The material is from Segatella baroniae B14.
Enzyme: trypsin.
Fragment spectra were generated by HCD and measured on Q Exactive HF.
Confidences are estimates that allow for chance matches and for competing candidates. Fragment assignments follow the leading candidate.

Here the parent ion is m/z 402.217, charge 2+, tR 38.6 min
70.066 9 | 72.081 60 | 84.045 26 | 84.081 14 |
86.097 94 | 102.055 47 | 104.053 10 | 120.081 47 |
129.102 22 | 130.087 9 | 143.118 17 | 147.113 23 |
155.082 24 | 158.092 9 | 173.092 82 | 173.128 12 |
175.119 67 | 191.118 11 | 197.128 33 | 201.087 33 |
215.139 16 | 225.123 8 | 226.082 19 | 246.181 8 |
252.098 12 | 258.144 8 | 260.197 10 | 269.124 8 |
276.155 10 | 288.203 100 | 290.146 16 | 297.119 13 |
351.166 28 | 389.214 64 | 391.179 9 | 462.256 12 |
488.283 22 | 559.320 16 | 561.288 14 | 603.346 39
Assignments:
175.119: y1 +R
288.203: y2 +I
603.346: y5 +SID
201.087: b2 +AE
158.092: y1-17
173.092: a2
84.045: immonium E-18
86.097: immonium L/I
102.055: immonium E
Matches:
  AESIDIR (0.80)
Neutral mass: 802.419 Da